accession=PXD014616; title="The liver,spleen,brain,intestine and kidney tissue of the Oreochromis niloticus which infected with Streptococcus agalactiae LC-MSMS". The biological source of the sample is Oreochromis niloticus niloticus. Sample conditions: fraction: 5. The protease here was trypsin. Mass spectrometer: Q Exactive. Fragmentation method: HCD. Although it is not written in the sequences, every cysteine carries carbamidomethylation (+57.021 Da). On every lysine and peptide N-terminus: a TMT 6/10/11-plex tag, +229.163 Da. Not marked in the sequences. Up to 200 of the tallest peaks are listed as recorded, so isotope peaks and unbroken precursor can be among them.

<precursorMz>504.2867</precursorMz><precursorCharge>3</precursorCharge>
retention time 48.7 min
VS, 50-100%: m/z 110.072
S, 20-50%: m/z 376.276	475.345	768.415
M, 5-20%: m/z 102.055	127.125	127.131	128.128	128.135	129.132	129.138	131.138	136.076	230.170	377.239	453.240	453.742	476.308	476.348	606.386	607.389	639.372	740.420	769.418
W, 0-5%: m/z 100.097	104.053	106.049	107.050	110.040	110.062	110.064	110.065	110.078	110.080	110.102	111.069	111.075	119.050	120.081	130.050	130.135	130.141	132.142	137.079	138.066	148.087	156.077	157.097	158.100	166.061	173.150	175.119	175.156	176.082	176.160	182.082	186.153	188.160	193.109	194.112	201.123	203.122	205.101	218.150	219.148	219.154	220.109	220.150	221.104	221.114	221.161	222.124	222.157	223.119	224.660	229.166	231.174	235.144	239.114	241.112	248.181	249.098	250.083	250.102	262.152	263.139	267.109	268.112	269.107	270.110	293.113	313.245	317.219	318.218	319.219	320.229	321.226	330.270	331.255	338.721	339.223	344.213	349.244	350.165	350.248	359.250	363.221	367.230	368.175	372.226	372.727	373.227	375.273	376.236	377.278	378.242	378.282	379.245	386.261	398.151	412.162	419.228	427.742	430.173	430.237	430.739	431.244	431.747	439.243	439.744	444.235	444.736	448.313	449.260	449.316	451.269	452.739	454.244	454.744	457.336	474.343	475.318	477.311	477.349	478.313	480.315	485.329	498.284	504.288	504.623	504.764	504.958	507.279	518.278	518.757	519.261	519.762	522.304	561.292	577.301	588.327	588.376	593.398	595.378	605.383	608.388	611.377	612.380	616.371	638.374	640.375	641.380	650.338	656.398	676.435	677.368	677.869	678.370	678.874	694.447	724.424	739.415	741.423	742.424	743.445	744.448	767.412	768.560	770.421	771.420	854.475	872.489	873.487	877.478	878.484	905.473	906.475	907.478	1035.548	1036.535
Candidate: FVYEHMVK
Assignment confidence: near certain, 99%
Alternative assignments: none
Modifications: only the fixed ones; Calculated monoisotopic mass: 1509.8420 Da; Precursor mass error: -2.4 ppm; Neutral mass: 1509.838 Da
Peak assignments:
imm. E: 102.055
imm. M: 104.053
imm. H: 110.072
imm. F: 120.081
reporter: 127.125
reporter: 127.131
reporter: 128.128
reporter: 128.135
reporter: 129.132
reporter: 129.138
reporter: 130.135
reporter: 130.141
reporter: 131.138
reporter iso1: 132.142
imm. Y: 136.076
imm. Y iso1: 137.079
intact tag: 230.170
intact tag iso1: 231.174
internal VY-28: 235.144
internal EH-28: 239.114
internal HM-28: 241.112
internal EH-18: 249.098
internal EH-18 iso1: 250.102
internal VY: 263.139
internal EH: 267.109
internal EH iso1: 268.112
internal HM: 269.107
internal HM iso1: 270.110
internal YE: 293.113
a1: 349.244
a1 iso1: 350.248
y1-17: 359.250
internal HMV: 368.175
y4^2: 372.226
y4^2 iso1: 372.727
y4^2 iso2: 373.227
y1: 376.276
b1: 377.239
y1 iso1: 377.278
b1 iso1: 378.242
y1 iso2: 378.282
b1 iso2: 379.245
internal EHM: 398.151
internal YEH-18: 412.162
y5-18^2: 427.742
internal YEH: 430.173
b5-18^2: 444.235
b5-18^2 iso1: 444.736
a2: 448.313
a2 iso1: 449.316
b5^2: 453.240
b5^2 iso1: 453.742
b5^2 iso2: 454.244
b5^2 iso3: 454.744
y2-18: 457.336
y2: 475.345
b2: 476.308
y2 iso1: 476.348
b2 iso1: 477.311
y2 iso2: 477.349
b2 iso2: 478.313
precursor-18^3: 498.284
precursor^3: 504.288
precursor^3 iso1: 504.623
precursor^3 iso2: 504.958
y6^2: 518.278
b6^2: 518.757
b6^2 iso1: 519.261
b6^2 iso2: 519.762
y3-18: 588.376
y3: 606.386
y3 iso1: 607.389
y3 iso2: 608.388
a3: 611.377
a3 iso1: 612.380
b3: 639.372
b3 iso1: 640.375
b3 iso2: 641.380
a4: 740.420
a4 iso1: 741.423
a4 iso2: 742.424
y4: 743.445
y4 iso1: 744.448
b4: 768.415
b4 iso1: 769.418
b4 iso2: 770.421
b4 iso3: 771.420
y5-18: 854.475
y5: 872.489
y5 iso1: 873.487
a5: 877.478
a5 iso1: 878.484
b5: 905.473
b5 iso1: 906.475
b5 iso2: 907.478
y6: 1035.548